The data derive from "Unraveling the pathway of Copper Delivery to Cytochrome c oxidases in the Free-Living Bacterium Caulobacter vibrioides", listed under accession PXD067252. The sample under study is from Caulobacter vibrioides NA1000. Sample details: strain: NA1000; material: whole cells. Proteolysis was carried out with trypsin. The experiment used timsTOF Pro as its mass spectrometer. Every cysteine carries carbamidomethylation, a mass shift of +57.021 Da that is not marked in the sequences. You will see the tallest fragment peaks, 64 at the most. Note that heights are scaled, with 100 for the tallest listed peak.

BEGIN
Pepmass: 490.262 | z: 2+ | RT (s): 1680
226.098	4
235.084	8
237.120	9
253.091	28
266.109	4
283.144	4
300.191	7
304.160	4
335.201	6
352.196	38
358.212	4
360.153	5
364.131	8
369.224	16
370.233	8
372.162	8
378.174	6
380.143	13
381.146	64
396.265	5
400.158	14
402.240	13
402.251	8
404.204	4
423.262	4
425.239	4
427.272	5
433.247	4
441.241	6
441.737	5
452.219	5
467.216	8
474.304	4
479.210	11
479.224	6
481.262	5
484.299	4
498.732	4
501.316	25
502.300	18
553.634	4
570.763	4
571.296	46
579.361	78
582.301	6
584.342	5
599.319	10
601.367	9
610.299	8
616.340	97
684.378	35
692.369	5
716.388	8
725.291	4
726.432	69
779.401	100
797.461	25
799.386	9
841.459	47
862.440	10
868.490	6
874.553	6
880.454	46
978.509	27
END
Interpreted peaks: 402.25: y4, 501.32: y5, 616.34: y6, 779.40: y7, 880.45: y8, 479.21: b4, 599.32: y6-NH3, 862.44: y8-H2O, 481.26: p-H2O++, 380.14: int. TYD
Sequences that fit:
  VTYDVGLGR	95%
Theoretical neutral mass: 978.5134 Da
Explained intensity: 30%
Bonds covered: 5 of 8
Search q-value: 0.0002
Protein match: Uncharacterized protein (CCNA_02565, A0A0H3CAU9)
Organism: Caulobacter vibrioides
Precursor neutral mass: 978.509 Da
Probable second peptide in the scan: HDFPLPPR/2 at m/z 489.76, with 253.09: b2, 369.22: y3, 400.16: b3, 579.36: y5, 610.30: b5, 726.43: y6, 841.46: y7